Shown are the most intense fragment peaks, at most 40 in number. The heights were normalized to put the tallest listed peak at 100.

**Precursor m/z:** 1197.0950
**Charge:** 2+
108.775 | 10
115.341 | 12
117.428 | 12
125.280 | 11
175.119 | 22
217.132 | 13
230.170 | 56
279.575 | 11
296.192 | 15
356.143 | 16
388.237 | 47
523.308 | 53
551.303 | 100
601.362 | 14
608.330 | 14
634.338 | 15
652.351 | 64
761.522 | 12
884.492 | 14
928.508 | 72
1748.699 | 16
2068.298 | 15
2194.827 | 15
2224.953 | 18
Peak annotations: {"175.12": "y1", "230.17": "intact tag", "356.14": "internal-PEE", "388.24": "b2", "523.31": "a3", "551.30": "b3", "601.36": "y5", "634.34": "b4-H2O", "652.35": "b4", "928.51": "y8"}
Putative peptide: (+229.16)-TGYTPFANGPDDTPEEILAR
Match confidence: 90%
Competing matches: none
Elemental formula: C103[13C]4H162N25[15N]O36
Calculated mass: 2392.1750 Da
Explained intensity: 71%
Cleavages seen: 6 of 19
Source protein: Ribosomal protein S6 kinase alpha-3 (RPS6KA3, P51812)
Organism: Homo sapiens
Observed mass: 2392.175 Da
Order taken from the database: T1-G2, P5-D12, T13-E15, E16-A19

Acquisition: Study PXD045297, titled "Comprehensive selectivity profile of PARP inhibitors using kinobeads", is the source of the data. The sample originates from Homo sapiens. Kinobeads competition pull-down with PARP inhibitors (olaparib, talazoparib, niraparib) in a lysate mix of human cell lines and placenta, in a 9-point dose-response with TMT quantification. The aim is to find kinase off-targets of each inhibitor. Lysate mix (HEK293, K-562, placenta, HepG2) incubated with kinobeads and inhibitor dose series (30 uM start, 5-fold dilution); TMT labelled, no offline fractionation, Orbitrap LC-MS/MS. Proteins were subjected to digestion with trypsin.